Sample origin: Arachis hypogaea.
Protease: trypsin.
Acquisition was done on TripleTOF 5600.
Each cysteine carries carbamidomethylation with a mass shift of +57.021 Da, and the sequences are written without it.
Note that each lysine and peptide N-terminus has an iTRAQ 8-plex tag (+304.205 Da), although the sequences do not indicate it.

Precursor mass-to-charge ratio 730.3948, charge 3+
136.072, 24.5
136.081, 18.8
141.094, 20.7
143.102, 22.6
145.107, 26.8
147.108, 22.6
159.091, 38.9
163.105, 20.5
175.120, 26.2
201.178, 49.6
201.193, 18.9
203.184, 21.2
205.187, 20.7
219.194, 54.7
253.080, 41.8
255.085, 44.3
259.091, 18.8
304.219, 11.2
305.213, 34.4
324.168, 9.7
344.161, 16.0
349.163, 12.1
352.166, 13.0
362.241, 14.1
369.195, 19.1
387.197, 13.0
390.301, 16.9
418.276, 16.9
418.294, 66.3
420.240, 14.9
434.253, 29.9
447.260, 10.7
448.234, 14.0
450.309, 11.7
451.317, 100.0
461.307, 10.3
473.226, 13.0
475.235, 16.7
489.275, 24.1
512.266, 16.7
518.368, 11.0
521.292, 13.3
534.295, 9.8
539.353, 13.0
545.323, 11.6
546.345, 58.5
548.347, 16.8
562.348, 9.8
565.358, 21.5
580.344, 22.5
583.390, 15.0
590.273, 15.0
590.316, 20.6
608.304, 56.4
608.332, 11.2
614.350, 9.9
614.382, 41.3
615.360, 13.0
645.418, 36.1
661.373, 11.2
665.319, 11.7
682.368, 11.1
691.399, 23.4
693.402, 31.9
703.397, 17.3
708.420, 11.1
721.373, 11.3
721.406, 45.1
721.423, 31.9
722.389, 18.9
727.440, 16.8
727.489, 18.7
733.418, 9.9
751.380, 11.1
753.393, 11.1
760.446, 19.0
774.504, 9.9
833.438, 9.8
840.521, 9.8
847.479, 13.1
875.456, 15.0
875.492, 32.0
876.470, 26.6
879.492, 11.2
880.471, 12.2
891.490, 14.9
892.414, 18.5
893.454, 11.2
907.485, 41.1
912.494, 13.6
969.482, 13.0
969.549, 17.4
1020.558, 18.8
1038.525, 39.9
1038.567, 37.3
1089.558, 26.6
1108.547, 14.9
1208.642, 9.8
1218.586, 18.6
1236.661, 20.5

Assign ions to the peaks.
451.317 y1 +K, 708.420 y3 +QE, 912.494 y5 +GF, 969.549 y6 +G, 434.253 b1 +E, 521.292 b2 +S, 721.406 b4 +SI, 907.485 b5 +W, 1020.558 b6 +L, 562.348 y2-18, 691.399 y3-17, 590.316 b3-18, 703.397 b4-18, 879.492 a5, 159.091 W immonium, 305.213 whole tag

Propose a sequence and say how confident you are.
ESSIWLSLGGFQEK - high, 99%

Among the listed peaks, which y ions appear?
y1, y3, y5 and y6.

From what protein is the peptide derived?
CN hydrolase domain-containing protein (Ahy_A09g041775, A0A445BDU7), residues 103 to 116; it is shared, with other genes numbering 1.

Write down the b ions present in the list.
b1, b2, b4, b5 and b6.